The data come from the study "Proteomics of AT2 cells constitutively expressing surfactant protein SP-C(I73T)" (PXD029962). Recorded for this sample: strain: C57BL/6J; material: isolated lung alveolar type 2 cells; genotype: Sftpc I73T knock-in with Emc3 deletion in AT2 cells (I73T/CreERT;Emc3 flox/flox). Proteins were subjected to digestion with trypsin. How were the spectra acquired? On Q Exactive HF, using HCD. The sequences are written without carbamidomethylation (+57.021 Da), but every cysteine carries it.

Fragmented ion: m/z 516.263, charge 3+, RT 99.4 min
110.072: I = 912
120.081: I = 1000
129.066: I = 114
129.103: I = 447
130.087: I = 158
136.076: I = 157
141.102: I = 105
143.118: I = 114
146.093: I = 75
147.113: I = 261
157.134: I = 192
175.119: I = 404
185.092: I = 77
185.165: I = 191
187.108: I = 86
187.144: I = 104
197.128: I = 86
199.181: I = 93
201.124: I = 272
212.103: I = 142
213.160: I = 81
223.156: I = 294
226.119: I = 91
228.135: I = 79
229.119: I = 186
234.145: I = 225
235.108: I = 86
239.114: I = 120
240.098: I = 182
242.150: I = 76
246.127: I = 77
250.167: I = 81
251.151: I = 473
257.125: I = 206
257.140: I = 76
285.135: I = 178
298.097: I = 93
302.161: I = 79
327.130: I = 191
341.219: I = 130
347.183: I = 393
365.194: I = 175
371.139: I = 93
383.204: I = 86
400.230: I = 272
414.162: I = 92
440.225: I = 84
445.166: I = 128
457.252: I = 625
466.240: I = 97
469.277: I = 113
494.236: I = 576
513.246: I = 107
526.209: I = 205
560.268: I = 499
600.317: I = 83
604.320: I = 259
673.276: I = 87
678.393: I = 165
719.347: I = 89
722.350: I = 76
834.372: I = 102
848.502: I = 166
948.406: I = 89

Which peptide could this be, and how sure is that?
LVQQMLDDFGPQR [99%]

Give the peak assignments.
120.08 F immonium, 175.12 y(1), 185.17 a(2), 213.16 b(2), 341.22 b(3), 383.20 y(3)-NH3, 400.23 y(3), 440.23 y(4)-NH3, 457.25 y(4), 469.28 b(4), 600.32 b(5), 604.32 y(5), 719.35 y(6), 834.37 y(7)

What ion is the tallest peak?
That's F immonium at m/z 120.081, in other words the immonium ion of phenylalanine.

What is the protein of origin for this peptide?
Uroporphyrinogen decarboxylase (Urod, P70697), residues 320 to 332.

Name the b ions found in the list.
b2, b3, b4 and b5.